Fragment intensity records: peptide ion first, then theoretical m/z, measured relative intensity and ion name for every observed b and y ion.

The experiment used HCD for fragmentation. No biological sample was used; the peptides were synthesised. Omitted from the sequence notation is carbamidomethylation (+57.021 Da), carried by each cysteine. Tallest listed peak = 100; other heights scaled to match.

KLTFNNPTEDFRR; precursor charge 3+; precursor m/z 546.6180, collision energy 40
> [175.119, 86] (y1)
> [239.648, 48] (y3^2)
> [242.186, 14] (b2)
> [297.161, 9] (y4^2)
> [331.220, 4] (y2)
> [343.234, 4] (b3)
> [361.683, 2] (y5^2)
> [412.206, 1] (y6^2)
> [460.733, 48] (y7^2)
> [478.288, 34] (y3)
> [517.754, 24] (y8^2)
> [574.776, 29] (y9^2)
> [593.315, 12] (y4)
> [648.310, 43] (y10^2)
> [698.834, 100] (y11^2)
> [718.388, 6] (b6)
> [722.358, 4] (y5)
> [755.376, 51] (y12^2)
> [823.406, 5] (y6)
> [920.458, 13] (y7)
> [1034.501, 3] (y8)

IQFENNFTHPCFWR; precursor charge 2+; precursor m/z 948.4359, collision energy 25
> [175.119, 8] (y1)
> [242.150, 22] (b2)
> [389.218, 4] (b3)
> [518.261, 3] (b4)
> [689.809, 4] (y10^2)
> [754.330, 5] (y11^2)
> [765.350, 100] (y5)
> [827.865, 45] (y12^2)
> [891.894, 14] (y13^2)
> [893.415, 4] (b7)
> [902.409, 32] (y6)
> [994.463, 4] (b8)
> [1003.457, 21] (y7)
> [1131.522, 33] (b9)
> [1150.525, 10] (y8)
> [1264.568, 9] (y9)
> [1378.611, 12] (y10)
> [1507.654, 10] (y11)
> [1654.722, 17] (y12)
> [1721.753, 4] (b13)

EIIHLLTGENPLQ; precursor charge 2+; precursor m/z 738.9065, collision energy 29
> [147.076, 46] (y1)
> [243.134, 3] (b2)
> [260.160, 6] (y2)
> [357.213, 42] (y3)
> [471.256, 6] (y4)
> [493.277, 10] (b4)
> [503.782, 2] (b9^2)
> [560.803, 19] (b10^2)
> [561.301, 7] (y10^2)
> [606.361, 18] (b5)
> [609.330, 16] (b11^2)
> [665.872, 1] (b12^2)
> [719.445, 20] (b6)
> [758.368, 2] (y7)
> [820.493, 12] (b7)
> [871.452, 1] (y8)
> [877.514, 4] (b8)
> [1006.557, 23] (b9)
> [1120.600, 100] (b10)
> [1121.595, 40] (y10)
> [1217.652, 3] (b11)
> [1330.737, 17] (b12)

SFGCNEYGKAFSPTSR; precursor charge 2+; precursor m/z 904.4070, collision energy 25
> [175.119, 3] (y1)
> [452.160, 3] (b4)
> [460.251, 31] (y4)
> [547.283, 42] (y5)
> [678.831, 15] (y12^2)
> [694.352, 32] (y6)
> [695.245, 19] (b6)
> [758.846, 23] (y13^2)
> [765.389, 71] (y7)
> [787.357, 100] (y14^2)
> [858.309, 5] (b7)
> [860.891, 13] (y15^2)
> [893.484, 15] (y8)
> [915.330, 4] (b8)
> [950.505, 55] (y9)
> [1043.425, 13] (b9)
> [1113.569, 46] (y10)
> [1114.462, 23] (b10)
> [1242.611, 14] (y11)
> [1261.531, 18] (b11)
> [1348.563, 17] (b12)
> [1356.654, 16] (y12)
> [1573.706, 9] (y14)

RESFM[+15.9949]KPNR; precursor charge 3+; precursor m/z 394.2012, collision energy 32
> [175.119, 21] (y1)
> [193.611, 6] (y3^2)
> [257.658, 1] (y4^2)
> [286.151, 5] (b2)
> [289.162, 8] (y2)
> [373.183, 21] (b3)
> [386.215, 100] (y3)
> [514.310, 13] (y4)
> [520.251, 35] (b4)
> [667.287, 5] (b5)